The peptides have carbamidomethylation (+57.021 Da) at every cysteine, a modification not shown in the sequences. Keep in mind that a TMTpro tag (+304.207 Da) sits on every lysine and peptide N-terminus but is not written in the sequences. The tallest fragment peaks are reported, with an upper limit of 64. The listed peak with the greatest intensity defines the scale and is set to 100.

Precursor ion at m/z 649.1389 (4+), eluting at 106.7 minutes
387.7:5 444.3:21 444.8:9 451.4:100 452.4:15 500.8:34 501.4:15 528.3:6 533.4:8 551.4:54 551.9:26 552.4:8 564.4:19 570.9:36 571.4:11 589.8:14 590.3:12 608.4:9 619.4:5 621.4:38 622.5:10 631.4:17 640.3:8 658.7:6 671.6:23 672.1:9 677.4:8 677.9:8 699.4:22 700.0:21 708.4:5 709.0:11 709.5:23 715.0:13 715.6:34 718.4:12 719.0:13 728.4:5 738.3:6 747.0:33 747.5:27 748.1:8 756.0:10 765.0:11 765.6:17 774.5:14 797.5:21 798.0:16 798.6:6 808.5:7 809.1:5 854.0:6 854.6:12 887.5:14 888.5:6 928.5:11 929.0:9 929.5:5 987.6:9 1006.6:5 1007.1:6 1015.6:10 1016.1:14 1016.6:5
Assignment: LGDIAILTGGTVISEEVGLK (99%)
Modified residues: only the fixed ones
Elemental formula: C104[13C]14H203N23[15N]4O36
Cleavages seen: 13 of 19
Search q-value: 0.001
Termini: one end was not made by the enzyme
Residues whose order the peaks leave open: L1-D3, I4-A5, T11-V12, E15-V17
Fragment ions: y1 451.4, y1 isotope 452.4, b7++ 500.8, y7++ 533.4, b8++ 551.4, y2 564.4, b3 590.3, b10++ 608.4, y3 621.4, y3 isotope 622.5, b12-H2O++ 699.4, b12++ 708.4, y11++ 718.4, y12++ 747.0, b13-H2O++ 756.0, b13++ 765.0, b5 774.5, y13++ 797.5, b14++ 808.5, y14++ 854.0, b6 887.5, b6 isotope 888.5, b16-H2O++ 928.5, b18-H2O++ 1006.6, b18++ 1015.6

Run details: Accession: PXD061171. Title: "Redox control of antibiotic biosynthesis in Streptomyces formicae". The sample was taken from Streptomyces formicae. The proteins underwent trypsin digestion. These are CID spectra acquired on Orbitrap Eclipse. Fragment masses are of low resolution, good to about 0.5 m/z.